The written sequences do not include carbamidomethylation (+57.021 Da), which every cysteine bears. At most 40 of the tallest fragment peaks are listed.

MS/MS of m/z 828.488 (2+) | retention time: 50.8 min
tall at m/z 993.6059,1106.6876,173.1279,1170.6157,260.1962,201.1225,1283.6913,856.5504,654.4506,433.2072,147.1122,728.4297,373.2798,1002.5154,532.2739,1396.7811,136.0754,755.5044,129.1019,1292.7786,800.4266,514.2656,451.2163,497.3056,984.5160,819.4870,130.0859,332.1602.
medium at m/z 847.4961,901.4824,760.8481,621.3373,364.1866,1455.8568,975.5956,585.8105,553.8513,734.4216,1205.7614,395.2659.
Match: TVYSVLHTTPAILLK (prob. 99%)
Chemical formula: C78H130N18O21
Calculated monoisotopic mass: 1654.9658 Da
Bond coverage: 12 of 14
Measured neutral mass: 1654.961 Da
Residues the ladder does not order: T1-V2, P10-A11
Interpreted peaks: 993.6059 y9 | 1106.6876 y10 | 173.1279 a2 | 1170.6157 b11 | 260.1962 y2 | 201.1225 b2 | 1283.6913 b12 | 856.5504 y8 | 654.4506 y6 | 433.2072 b4-H2O | 147.1122 y1 | 728.4297 y13++ | 373.2798 y3 | 1002.5154 b9 | 532.2739 b5-H2O | 1396.7811 b13 | 136.0754 imm. Y | 755.5044 y7 | 129.1019 y1-H2O | 1292.7786 y12 | 800.4266 b7 | 451.2163 b4 | 497.3056 y9++ | 984.5160 b9-H2O | 819.4870 p-H2O++ | 130.0859 y1-NH3 | 901.4824 b8 | 364.1866 b3 | 1455.8568 y13 | 975.5956 y9-H2O | 585.8105 b11++ | 553.8513 y10++ | 1205.7614 y11 | 395.2659 int(PAIL)

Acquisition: Fragmentation: HCD. Source: synthetic peptides.